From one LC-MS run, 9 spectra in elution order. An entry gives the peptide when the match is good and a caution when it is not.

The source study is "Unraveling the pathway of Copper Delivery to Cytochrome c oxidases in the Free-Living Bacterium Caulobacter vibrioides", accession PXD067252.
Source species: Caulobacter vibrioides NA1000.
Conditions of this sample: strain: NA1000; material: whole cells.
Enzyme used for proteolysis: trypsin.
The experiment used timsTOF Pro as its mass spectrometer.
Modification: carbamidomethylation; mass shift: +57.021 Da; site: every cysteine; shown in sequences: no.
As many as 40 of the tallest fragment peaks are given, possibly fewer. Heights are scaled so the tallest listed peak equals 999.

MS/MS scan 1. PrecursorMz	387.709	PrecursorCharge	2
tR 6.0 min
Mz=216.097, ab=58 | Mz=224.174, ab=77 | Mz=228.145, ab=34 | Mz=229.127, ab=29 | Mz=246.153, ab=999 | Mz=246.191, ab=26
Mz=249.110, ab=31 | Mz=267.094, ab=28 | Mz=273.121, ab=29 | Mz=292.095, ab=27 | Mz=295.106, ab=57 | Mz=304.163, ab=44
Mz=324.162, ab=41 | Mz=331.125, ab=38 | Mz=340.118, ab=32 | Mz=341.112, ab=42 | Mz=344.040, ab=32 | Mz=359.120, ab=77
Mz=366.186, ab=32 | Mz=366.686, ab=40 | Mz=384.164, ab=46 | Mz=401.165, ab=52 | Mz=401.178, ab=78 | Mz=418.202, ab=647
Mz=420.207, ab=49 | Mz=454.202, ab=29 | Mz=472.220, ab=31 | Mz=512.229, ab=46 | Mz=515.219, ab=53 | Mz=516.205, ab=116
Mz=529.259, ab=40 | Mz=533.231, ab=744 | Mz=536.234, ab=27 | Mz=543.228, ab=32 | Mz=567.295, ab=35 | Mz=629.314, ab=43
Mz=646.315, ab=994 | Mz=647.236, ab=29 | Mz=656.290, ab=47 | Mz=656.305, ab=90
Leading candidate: KLDGDAR (prob. 98%)
Chemical formula: C31H55N11O12 | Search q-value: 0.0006 | From protein: Metal-dependent hydrolase (CCNA_02012, A0A0H3C8R5) | Position in protein: 518-524 | Taxon: Caulobacter vibrioides | Stretches of unproven order: G4-D5, A6-R7
Fragment ions: 224.174 is b2-H2O; 228.145 is y2-H2O; 229.127 is y2-NH3; 246.153 is y2; 359.120 is internal DGDA; 401.165 is internal LDGD; 401.178 is y4-NH3; 418.202 is y4; 512.229 is b5-NH3; 515.219 is y5-H2O; 516.205 is y5-NH3; 529.259 is b5; 533.231 is y5; 646.315 is y6

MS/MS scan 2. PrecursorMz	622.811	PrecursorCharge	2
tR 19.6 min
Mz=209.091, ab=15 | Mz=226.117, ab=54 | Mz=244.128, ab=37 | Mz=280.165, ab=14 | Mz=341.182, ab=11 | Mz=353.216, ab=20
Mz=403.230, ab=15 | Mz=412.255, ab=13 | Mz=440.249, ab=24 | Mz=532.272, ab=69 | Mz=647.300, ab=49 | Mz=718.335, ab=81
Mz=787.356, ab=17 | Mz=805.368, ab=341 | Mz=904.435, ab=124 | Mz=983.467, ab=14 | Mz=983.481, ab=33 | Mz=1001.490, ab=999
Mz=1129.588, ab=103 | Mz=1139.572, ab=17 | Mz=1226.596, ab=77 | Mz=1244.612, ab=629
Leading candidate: DKPVSADELDR (prob. 99%)
Chemical formula: C51H85N15O21 | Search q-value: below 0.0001 | From protein: Peptidase, M16 family (CCNA_02721, A0A0H3CCX1) | Position in protein: 888-898 | Taxon: Caulobacter vibrioides | Stretches of unproven order: L9-R11
Fragment ions: 226.117 is b2-H2O; 244.128 is b2; 341.182 is b3; 403.230 is y3; 412.255 is a4; 440.249 is b4; 532.272 is y4; 647.300 is y5; 718.335 is y6; 787.356 is y7-H2O; 805.368 is y7; 904.435 is y8; 983.481 is y9-H2O; 1001.490 is y9; 1129.588 is y10; 1244.612 is precursor

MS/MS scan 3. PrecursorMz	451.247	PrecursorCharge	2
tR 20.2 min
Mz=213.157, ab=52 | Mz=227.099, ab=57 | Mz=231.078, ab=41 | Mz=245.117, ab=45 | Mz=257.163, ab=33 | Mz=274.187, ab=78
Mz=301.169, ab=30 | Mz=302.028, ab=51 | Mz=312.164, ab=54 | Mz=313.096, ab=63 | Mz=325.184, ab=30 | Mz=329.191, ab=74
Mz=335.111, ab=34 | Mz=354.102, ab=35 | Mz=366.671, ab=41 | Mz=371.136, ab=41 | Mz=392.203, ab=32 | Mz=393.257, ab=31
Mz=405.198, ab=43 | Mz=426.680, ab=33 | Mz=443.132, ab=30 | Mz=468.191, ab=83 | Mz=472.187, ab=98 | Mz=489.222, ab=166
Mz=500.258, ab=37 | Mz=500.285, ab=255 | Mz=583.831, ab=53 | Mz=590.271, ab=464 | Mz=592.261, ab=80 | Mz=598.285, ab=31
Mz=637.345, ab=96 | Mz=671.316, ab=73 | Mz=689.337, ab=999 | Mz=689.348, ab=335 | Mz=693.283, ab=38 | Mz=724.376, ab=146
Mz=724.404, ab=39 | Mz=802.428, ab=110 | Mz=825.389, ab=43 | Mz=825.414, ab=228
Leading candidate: VIVTCPGR (prob. 90%)
Chemical formula: C38H68N12O11S | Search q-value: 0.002 | From protein: D-mannonate dehydratase CC0532 (CC_0532, Q9AAR4) | Position in protein: 9-16 | Taxon: Caulobacter vibrioides | Stretches of unproven order: P6-R8
Fragment ions: 213.157 is b2; 245.117 is y4^2; 312.164 is y3-NH3; 329.191 is y3; 489.222 is y4; 590.271 is y5; 671.316 is y6-H2O; 689.337 is y6; 802.428 is y7

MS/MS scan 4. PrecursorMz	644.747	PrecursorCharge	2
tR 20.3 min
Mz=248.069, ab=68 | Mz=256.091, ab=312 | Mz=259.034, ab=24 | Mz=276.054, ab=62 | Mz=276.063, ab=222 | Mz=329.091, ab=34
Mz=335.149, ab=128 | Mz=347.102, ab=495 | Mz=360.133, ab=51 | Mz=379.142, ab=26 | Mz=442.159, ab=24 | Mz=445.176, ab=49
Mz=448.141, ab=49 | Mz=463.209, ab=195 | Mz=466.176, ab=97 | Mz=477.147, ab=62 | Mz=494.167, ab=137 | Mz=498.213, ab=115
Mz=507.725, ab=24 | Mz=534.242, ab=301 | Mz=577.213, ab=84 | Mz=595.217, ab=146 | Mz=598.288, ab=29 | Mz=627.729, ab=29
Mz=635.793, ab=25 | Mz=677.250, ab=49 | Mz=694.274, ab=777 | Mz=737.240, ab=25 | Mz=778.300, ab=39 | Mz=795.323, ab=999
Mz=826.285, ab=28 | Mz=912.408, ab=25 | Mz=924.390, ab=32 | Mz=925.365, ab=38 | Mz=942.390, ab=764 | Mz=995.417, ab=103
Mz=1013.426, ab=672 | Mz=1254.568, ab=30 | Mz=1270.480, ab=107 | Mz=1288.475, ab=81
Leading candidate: DCAFTCAQCR (prob. 99%)
Chemical formula: C49H77N17O18S3 | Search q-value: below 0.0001 | From protein: GT1-family glycosyltransferase (CCNA_00469, A0A0H3C3T2) | Position in protein: 153-162 | Taxon: Caulobacter vibrioides | Stretches of unproven order: D1-C2, C9-R10
Fragment ions: 248.069 is a2; 276.063 is b2; 329.091 is b3-H2O; 335.149 is y2; 347.102 is b3; 360.133 is internal CAQ; 379.142 is internal CAF; 463.209 is y3; 466.176 is a4; 494.167 is b4; 498.213 is y8-H2O^2; 534.242 is y4; 595.217 is b5; 677.250 is y5-NH3; 694.274 is y5; 737.240 is b6-H2O; 778.300 is y6-NH3; 795.323 is y6; 826.285 is b7; 925.365 is y7-NH3; 942.390 is y7; 995.417 is y8-H2O; 1013.426 is y8

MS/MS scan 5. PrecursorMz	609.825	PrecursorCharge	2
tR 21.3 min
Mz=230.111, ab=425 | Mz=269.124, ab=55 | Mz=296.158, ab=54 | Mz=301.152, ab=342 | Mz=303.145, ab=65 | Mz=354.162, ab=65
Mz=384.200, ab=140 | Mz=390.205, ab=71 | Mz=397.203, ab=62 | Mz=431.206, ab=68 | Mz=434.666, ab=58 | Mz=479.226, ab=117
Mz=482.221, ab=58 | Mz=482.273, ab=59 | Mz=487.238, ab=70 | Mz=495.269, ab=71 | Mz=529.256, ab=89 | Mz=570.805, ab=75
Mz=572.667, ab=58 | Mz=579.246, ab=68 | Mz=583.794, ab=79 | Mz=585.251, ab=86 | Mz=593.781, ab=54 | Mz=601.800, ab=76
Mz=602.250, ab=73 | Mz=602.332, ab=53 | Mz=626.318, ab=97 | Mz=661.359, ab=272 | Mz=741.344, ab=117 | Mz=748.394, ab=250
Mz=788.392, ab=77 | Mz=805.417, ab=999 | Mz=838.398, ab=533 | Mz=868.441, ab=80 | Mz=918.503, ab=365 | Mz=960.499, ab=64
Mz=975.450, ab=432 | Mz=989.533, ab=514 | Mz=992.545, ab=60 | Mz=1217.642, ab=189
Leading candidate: TQAIGSGTLSQR (prob. 99%)
Chemical formula: C49H87N17O19 | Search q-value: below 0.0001 | From protein: Metallophosphatase related protein (CCNA_03671, A0A0H3CDQ2) | Position in protein: 209-220 | Taxon: Caulobacter vibrioides | Stretches of unproven order: T1-Q2, G7-L9, S10-R12
Fragment ions: 230.111 is b2; 301.152 is b3; 390.205 is y3; 397.203 is b4-NH3; 495.269 is y10^2; 661.359 is y6; 748.394 is y7; 788.392 is y8-NH3; 805.417 is y8; 918.503 is y9; 989.533 is y10

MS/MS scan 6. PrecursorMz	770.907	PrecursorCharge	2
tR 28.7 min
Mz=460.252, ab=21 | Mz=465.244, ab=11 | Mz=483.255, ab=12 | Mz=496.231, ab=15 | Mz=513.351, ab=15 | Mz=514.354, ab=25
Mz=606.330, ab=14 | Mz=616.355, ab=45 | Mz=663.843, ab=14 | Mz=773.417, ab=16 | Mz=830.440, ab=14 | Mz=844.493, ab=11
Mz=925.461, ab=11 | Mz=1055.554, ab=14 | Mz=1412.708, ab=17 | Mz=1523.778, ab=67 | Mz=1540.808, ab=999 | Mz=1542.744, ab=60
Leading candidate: NPALSIDVDRPTSR (prob. 90%)
Chemical formula: C64H109N21O23 | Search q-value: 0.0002 | From protein: Phosphoenolpyruvate carboxylase (ppc, Q9A871) | Position in protein: 3-16 | Taxon: Caulobacter vibrioides | Stretches of unproven order: N1-S5, I6-D7, V8-D9, P11-R14
Fragment ions: 460.252 is y4; 465.244 is b5-H2O; 483.255 is b5; 616.355 is y5; 830.440 is y7; 925.461 is b9; 1540.808 is precursor

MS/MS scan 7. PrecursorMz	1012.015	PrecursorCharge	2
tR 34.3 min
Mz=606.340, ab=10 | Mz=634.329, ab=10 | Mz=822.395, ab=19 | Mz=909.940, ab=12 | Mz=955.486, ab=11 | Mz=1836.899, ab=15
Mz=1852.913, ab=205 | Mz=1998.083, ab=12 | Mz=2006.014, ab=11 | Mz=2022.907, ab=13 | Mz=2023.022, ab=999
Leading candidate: AVPQTHGMMAGVIAGQEGLR (prob. 60%)
Fragment ions: 606.340 is a6; 634.329 is b6; 822.395 is b8; 1852.913 is y18; 2023.022 is precursor

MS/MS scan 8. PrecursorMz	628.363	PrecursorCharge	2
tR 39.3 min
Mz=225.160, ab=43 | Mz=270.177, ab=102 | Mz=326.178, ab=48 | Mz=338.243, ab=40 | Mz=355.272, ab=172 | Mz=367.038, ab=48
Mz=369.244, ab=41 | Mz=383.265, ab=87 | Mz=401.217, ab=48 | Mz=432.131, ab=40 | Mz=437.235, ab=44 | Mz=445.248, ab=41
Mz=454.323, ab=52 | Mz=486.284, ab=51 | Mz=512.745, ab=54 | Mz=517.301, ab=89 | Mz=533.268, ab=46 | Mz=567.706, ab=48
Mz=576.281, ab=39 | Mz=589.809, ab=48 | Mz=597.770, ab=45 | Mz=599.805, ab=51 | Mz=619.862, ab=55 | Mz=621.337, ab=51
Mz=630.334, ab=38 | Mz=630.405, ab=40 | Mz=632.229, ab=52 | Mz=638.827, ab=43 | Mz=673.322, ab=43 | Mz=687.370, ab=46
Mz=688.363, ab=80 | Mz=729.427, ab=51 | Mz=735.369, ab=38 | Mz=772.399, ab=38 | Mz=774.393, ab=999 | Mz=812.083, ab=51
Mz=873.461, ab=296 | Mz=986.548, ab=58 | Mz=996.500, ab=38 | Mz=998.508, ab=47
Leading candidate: LGVLVSGNPLMR (prob. 90%)
Chemical formula: C55H98N16O15S | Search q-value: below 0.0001 | From protein: Cyclopropane-fatty-acyl-phospholipid synthase (CCNA_01494, A0A0H3C6R6) | Position in protein: 113-124 | Taxon: Caulobacter vibrioides | Stretches of unproven order: L1-V3, N8-R12
Fragment ions: 270.177 is b3; 355.272 is a4; 383.265 is b4; 437.235 is y8^2; 630.334 is y5; 687.370 is y6; 774.393 is y7; 873.461 is y8; 986.548 is y9

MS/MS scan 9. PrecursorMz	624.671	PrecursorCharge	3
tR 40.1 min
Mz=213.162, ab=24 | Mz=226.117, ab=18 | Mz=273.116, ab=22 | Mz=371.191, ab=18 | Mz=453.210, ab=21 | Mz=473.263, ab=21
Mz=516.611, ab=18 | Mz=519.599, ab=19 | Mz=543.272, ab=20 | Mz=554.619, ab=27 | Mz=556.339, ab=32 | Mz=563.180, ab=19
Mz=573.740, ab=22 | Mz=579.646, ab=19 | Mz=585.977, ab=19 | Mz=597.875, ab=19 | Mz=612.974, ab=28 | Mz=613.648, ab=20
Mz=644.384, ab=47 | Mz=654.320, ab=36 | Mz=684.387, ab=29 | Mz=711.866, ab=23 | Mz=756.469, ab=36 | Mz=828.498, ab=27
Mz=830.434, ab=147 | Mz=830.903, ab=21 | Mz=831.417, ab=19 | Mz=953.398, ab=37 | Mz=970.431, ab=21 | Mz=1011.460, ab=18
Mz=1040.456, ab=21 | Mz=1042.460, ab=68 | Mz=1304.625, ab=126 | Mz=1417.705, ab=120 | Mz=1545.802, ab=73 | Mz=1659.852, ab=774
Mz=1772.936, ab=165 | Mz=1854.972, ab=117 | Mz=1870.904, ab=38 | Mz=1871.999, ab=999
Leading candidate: VLNKIEQIVREEMDR (prob. 90%)
Chemical formula: C79H138N24O26S | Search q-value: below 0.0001 | From protein: Proline--tRNA ligase (proS, B8GWT1) | Position in protein: 49-63 | Taxon: Caulobacter vibrioides | Stretches of unproven order: E6-R15
Fragment ions: 213.162 is b2; 273.116 is y2-NH3; 371.191 is internal IEQ; 830.434 is y13^2; 1304.625 is y10; 1417.705 is y11; 1545.802 is y12; 1659.852 is y13; 1772.936 is y14; 1871.999 is precursor